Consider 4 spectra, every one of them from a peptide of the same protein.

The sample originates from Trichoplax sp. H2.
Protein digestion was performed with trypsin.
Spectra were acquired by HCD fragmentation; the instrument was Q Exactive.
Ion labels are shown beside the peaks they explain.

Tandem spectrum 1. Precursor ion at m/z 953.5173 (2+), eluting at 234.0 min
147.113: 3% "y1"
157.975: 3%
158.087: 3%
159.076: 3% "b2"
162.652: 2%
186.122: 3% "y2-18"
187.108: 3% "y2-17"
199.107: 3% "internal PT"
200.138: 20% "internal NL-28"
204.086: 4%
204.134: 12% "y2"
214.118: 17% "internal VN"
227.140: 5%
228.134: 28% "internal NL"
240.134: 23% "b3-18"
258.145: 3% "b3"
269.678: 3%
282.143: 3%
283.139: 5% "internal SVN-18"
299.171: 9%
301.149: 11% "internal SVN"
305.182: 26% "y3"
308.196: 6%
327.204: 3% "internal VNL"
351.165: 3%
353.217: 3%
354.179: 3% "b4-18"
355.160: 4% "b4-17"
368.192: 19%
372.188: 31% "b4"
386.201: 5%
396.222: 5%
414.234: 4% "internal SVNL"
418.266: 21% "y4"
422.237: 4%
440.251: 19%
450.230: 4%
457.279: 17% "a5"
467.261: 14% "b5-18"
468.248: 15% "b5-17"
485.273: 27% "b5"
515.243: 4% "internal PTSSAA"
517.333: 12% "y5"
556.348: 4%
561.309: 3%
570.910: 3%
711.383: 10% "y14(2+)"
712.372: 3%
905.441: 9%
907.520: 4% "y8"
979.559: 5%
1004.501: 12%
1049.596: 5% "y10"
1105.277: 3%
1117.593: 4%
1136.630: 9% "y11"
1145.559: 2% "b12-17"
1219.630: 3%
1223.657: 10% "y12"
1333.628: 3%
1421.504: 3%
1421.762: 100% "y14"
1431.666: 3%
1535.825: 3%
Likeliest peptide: ASVNLPTSSAAYQVVITGK
ID confidence: 99%

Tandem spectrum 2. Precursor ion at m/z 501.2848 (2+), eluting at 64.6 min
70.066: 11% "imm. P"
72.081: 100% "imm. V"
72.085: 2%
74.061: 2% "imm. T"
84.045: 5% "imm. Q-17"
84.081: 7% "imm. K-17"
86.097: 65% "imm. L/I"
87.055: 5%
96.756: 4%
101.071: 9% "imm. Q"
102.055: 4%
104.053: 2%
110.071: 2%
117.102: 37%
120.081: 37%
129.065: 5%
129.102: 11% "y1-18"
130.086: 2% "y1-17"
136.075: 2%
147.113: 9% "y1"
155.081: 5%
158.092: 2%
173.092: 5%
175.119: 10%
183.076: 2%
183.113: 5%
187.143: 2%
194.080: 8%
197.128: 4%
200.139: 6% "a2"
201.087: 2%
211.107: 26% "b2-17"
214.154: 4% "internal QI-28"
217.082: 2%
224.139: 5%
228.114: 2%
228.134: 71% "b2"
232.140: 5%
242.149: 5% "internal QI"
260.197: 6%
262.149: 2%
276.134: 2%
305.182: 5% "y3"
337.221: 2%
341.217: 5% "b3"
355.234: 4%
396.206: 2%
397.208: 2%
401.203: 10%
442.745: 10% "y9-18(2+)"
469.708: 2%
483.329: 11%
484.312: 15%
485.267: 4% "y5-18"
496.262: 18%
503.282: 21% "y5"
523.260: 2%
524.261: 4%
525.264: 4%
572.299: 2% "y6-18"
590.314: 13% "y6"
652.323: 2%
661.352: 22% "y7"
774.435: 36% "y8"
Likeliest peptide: VQIASPTGTK
ID confidence: 99%

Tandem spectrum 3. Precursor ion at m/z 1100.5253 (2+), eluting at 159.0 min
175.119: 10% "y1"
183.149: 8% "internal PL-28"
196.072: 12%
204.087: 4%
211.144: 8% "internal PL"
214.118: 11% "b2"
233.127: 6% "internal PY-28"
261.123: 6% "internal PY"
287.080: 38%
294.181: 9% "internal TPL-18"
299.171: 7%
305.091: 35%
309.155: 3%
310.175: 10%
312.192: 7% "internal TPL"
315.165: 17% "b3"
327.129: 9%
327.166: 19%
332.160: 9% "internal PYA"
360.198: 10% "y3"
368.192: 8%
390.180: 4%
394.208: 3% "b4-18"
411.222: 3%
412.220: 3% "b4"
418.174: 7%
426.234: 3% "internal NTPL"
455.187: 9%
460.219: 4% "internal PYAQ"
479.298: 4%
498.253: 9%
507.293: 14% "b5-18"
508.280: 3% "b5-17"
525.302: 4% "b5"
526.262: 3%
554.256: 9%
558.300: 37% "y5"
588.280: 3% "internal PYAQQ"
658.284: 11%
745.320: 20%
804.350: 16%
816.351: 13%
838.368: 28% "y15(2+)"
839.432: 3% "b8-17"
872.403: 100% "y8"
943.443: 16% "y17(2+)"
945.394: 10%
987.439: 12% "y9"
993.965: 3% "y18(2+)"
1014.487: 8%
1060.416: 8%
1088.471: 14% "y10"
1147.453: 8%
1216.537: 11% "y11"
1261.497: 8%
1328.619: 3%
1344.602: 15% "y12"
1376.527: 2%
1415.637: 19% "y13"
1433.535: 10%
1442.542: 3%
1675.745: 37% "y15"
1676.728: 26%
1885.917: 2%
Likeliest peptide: VNTPLPYAQQTDPGC[+57.0215]PTGQR
ID confidence: 99%

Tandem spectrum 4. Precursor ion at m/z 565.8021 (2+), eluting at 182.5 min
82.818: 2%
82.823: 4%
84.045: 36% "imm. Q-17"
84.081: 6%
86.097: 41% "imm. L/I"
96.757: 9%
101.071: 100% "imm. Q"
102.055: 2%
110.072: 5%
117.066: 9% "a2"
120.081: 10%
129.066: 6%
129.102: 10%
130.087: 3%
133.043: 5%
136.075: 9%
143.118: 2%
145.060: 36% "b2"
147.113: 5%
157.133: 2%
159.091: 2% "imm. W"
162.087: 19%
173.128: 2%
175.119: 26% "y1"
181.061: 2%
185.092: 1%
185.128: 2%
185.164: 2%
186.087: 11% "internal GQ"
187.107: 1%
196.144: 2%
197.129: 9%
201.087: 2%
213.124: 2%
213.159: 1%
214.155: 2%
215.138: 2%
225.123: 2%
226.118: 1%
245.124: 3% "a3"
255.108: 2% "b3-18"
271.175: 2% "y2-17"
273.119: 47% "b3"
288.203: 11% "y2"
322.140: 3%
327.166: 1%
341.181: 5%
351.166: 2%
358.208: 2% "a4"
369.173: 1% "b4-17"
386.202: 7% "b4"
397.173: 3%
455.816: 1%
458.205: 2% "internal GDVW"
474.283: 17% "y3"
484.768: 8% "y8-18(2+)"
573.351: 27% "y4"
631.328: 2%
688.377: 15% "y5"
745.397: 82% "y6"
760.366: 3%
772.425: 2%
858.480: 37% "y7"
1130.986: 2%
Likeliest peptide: SGQLGDVWLR
ID confidence: 99%

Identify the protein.
MAM domain-containing protein (TRIADDRAFT_64188, B3S5U0, Trichoplax adhaerens).